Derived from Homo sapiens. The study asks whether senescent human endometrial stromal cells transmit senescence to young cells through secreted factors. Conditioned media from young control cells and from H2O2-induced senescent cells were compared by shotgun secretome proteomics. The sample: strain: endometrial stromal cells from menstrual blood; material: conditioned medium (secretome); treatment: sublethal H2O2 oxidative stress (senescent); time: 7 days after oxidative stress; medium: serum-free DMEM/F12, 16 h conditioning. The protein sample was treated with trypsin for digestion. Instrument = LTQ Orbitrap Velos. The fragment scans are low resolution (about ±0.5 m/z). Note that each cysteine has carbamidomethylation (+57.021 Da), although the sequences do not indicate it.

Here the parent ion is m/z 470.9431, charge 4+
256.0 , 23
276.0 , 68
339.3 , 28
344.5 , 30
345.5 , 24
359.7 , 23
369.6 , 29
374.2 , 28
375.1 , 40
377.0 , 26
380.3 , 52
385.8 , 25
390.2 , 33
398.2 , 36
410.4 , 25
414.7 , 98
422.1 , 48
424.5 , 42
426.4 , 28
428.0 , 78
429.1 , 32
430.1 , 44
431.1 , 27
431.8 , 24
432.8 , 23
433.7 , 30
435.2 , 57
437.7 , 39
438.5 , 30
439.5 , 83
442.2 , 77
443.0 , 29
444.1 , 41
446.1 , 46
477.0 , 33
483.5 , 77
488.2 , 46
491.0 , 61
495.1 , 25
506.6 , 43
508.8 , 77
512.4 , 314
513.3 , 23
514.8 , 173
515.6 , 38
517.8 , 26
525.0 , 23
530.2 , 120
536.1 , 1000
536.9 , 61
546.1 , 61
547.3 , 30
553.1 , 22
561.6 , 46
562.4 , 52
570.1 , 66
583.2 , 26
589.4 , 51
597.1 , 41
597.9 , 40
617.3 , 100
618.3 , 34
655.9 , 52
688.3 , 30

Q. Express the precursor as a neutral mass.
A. It is 1879.743 Da, since (m/z − 1.00728) × 4 gives that value.

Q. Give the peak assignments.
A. y5 (617.3) | y6 +A (688.3) | y13^3+ (512.4) | y14^3+ +A (536.1) | b2 +DC (276.0) | y5 M+1 (618.3)

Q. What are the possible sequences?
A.
#1 DCASHFEQM[+15.9949]AAASM[+15.9949]HR 0.99

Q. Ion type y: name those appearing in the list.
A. y5, y6, y13 and y14.

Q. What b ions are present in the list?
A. b2.

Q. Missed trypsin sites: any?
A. Zero.